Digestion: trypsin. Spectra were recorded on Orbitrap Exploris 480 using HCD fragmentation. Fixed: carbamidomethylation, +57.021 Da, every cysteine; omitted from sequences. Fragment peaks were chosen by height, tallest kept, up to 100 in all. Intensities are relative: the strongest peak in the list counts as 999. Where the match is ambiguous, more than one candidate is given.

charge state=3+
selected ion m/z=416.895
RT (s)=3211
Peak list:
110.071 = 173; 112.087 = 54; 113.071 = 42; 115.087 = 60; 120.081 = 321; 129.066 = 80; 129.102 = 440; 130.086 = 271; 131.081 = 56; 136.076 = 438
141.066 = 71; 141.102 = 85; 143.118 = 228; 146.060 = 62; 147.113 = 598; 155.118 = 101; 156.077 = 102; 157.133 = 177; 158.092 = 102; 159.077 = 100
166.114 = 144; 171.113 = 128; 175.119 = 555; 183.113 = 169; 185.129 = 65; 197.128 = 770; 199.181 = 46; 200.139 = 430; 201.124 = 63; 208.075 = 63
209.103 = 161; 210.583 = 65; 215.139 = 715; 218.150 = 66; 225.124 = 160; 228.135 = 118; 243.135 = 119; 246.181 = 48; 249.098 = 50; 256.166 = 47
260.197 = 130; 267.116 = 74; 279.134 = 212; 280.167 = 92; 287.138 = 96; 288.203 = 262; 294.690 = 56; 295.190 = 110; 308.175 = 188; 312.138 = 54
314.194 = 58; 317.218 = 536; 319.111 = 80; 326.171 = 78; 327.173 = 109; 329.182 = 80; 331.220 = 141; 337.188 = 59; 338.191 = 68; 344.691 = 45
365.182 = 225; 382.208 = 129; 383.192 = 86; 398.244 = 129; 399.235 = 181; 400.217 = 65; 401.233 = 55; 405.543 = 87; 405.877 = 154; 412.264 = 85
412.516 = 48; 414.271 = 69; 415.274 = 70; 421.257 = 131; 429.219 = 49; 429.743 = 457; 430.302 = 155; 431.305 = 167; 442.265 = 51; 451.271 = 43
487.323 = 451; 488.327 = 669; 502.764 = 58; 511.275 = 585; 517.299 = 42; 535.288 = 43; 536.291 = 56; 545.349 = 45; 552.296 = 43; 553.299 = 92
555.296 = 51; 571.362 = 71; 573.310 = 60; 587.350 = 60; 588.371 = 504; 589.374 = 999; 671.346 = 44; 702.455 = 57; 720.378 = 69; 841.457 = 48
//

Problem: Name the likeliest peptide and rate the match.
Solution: NLYGLEIDRR
ID confidence: 99%

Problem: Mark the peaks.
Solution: y8^2+ (511.275); y1 (175.119); y7^2+ (429.743); Y immonium (136.076); a2 (200.139); y2^2+ (166.114); y2 (331.220); b2 (228.135); y1-NH3 (158.092); y4^2+ (280.167); y8-NH3^2+ (502.764); y2-NH3 (314.194); y6^2+ (401.233); R-NH3 immonium (112.087); y3-NH3 (429.219); y7-NH3 (841.457); y5^2+ (344.691); y5-NH3 (671.346)